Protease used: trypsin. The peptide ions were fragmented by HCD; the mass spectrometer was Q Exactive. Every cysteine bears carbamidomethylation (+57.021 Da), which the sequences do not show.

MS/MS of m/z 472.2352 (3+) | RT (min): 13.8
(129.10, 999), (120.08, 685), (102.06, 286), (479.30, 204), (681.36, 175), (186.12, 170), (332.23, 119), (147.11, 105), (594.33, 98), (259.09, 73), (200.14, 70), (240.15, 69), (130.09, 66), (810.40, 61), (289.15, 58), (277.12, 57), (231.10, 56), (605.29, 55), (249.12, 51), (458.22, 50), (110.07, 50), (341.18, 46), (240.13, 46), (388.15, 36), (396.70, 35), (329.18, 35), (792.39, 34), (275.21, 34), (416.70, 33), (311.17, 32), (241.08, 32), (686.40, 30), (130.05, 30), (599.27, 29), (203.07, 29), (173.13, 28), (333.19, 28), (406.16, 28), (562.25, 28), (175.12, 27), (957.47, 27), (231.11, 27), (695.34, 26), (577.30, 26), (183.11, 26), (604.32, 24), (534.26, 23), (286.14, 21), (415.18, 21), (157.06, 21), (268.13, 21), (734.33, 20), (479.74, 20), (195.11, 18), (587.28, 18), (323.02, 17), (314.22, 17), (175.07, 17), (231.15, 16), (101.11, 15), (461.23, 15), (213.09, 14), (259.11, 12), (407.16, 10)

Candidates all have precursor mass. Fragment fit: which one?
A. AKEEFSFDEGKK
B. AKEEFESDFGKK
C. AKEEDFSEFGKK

Option B: AKEEFESDFGKK.

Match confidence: almost certain
Peak annotations: 147.11 -> y1 +K, 275.21 -> y2 +K, 332.23 -> y3 +G, 479.30 -> y4 +F, 240.15 -> y4^2+, 594.33 -> y5 +D, 681.36 -> y6 +S, 341.18 -> y6^2+, 810.40 -> y7 +E, 957.47 -> y8 +F, 200.14 -> b2 +AK, 329.18 -> b3 +E, 458.22 -> b4 +E, 605.29 -> b5 +F, 734.33 -> b6 +E, 129.10 -> y1-H2O, 130.09 -> y1-NH3, 314.22 -> y3-H2O, 577.30 -> y5-NH3, 289.15 -> y5-NH3^2+, 792.39 -> y7-H2O, 396.70 -> y7-H2O^2+, 599.27 -> y10-H2O^2+, 183.11 -> b2-NH3, 311.17 -> b3-H2O, 587.28 -> b5-H2O, 175.07 -> int. SD-CO, 186.12 -> int. GK, 203.07 -> int. SD, 231.10 -> int. EE-CO, 241.08 -> int. EE-H2O, 249.12 -> int. EF-CO, 259.09 -> int. EE, 259.11 -> int. EF-H2O, 277.12 -> int. EF, 333.19 -> int. FGK, 388.15 -> int. EEF-H2O, 406.16 -> int. EEF, 407.16 -> int. SDFG, 534.26 -> int. KEEF, 101.11 -> immonium K, 102.06 -> immonium E, 120.08 -> immonium F